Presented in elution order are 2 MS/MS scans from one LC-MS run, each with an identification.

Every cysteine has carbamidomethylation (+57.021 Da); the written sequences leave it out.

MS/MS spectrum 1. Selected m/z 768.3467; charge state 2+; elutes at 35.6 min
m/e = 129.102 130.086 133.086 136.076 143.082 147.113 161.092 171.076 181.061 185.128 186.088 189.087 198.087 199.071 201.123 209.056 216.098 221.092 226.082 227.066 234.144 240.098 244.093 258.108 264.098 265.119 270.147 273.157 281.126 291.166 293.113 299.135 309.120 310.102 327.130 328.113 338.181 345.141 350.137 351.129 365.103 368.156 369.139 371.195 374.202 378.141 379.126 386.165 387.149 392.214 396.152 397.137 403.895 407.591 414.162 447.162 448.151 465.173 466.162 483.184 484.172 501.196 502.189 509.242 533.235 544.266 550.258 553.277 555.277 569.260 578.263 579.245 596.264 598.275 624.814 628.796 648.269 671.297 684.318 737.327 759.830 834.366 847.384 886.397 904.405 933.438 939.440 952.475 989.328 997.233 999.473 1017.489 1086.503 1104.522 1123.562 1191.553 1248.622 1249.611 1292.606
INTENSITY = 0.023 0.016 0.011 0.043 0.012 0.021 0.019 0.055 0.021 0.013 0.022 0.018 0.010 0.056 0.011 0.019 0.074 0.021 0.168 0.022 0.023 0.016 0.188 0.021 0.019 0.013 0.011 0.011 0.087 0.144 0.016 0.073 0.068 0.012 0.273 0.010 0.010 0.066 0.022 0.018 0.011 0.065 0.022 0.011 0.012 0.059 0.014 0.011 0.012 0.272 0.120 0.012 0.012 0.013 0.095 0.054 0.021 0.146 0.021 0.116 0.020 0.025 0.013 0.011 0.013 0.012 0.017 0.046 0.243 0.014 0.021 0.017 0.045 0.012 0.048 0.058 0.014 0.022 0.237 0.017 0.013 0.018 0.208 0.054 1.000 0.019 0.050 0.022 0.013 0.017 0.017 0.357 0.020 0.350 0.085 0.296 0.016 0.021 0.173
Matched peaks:
147.113  y1
234.144  y2
291.166  y3
392.214  y4
555.277  y5
684.318  y6
847.384  y7
904.405  y8
1017.489  y9
1104.522  y10
1191.553  y11
1292.606  y12
244.093  b2
345.141  b3
129.102  y1-18
130.086  y1-17
273.157  y3-18
374.202  y4-18
886.397  y8-18
999.473  y9-18
1086.503  y10-18
226.082  b2-18
227.066  b2-17
327.130  b3-18
328.113  b3-17
414.162  b4-18
501.196  b5-18
671.297  b7-18
834.366  b8-18
216.098  a2
759.830  precursor-17(2+)
161.092  int. TS-28
171.076  int. TS-18
189.087  int. TS
201.123  int. SL
221.092  int. GY
265.119  int. YT
293.113  int. YE
350.137  int. GYE
136.076  Y immonium
Sequences that fit:
- ENTSSLGYEYTGSK - almost certain
Modified residues: none

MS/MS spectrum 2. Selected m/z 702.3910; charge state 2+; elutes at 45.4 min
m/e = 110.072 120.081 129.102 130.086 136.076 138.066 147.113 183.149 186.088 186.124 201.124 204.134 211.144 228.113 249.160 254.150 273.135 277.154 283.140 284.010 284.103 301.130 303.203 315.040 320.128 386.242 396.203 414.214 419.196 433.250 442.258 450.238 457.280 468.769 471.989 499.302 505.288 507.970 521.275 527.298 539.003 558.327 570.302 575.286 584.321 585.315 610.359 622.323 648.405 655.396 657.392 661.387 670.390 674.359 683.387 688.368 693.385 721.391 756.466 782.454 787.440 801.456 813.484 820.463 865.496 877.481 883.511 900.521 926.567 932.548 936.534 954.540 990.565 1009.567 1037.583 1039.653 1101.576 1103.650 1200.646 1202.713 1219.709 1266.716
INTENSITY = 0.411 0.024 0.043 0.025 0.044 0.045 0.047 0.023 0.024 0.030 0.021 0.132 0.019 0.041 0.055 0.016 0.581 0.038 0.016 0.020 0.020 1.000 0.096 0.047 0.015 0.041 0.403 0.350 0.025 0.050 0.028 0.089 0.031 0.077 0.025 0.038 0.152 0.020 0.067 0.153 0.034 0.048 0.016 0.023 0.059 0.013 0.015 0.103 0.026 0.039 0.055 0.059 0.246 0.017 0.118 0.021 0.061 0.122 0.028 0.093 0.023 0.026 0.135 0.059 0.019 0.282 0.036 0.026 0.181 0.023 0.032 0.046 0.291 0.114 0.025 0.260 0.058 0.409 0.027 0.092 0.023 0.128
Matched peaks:
147.113  y1
204.134  y2
303.203  y3
450.238  y4
521.275  y5
622.323  y6
721.391  y7
820.463  y8
877.481  y9
990.565  y10
1103.650  y11
1266.716  y12
301.130  b2
414.214  b3
527.298  b4
584.321  b5
683.387  b6
782.454  b7
883.511  b8
442.258  b8(2+)
954.540  b9
1101.576  b10
1200.646  b11
129.102  y1-18
130.086  y1-17
186.124  y2-18
386.242  y4-64
457.280  y5-64
558.327  y6-64
657.392  y7-64
756.466  y8-64
813.484  y9-64
926.567  y10-64
1039.653  y11-64
1202.713  y12-64
396.203  b3-18
865.496  b8-18
433.250  b8-18(2+)
936.534  b9-18
468.769  b9-18(2+)
1037.583  b10-64
273.135  a2
499.302  a4
655.396  a6
670.390  precursor-64(2+)
693.385  precursor-18(2+)
201.124  int. VT
249.160  int. YI-28
277.154  int. YI
320.128  int. TAM[Oxidation]
419.196  int. VTAM[Oxidation]
110.072  H immonium
136.076  Y immonium
Sequences that fit:
- HYILGVVTAM[Oxidation]VGK - almost certain
Modified residues: oxidation on M10

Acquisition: The specimen is from Homo sapiens. Digestion of the proteins employed trypsin. Method used for fragmentation: HCD.